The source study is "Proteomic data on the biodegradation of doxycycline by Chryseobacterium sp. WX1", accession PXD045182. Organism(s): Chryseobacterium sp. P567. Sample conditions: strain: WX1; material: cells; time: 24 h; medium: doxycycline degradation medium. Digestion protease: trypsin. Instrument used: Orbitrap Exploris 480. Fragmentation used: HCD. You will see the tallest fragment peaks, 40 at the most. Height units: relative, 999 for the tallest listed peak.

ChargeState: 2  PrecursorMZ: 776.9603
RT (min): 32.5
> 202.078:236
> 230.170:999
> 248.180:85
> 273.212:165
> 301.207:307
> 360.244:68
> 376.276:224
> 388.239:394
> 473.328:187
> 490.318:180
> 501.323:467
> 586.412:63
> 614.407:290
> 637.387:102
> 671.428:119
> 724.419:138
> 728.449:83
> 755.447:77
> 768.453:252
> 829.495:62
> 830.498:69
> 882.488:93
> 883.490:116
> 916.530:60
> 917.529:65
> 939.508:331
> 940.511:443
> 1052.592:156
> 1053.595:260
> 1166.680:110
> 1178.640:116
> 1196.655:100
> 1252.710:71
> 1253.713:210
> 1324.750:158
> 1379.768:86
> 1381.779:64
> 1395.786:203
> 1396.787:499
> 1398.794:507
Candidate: (tmt)-ASLLGGTSFNK(tmt) - high, 99%
Molecular formula: C64[13C]8H119N15[15N]2O20 | Calculated monoisotopic mass: 1551.9026 Da | Peptide ends: one end was not made by the enzyme | Order taken from the database: none
Matched peaks:
tag ion 230.170
b3 501.323
b2 388.239
y7 939.508
b1 301.207
b4 614.407
y1 376.276
a3 473.328
y2 490.318
a1 273.212
y8 1052.592
y4 724.419
b5 671.428
y3 637.387
y6 882.488
b6 728.449
y10 1252.710
a2 360.244
b8 M+1 917.529
a4 586.412
b7 829.495
b8 916.530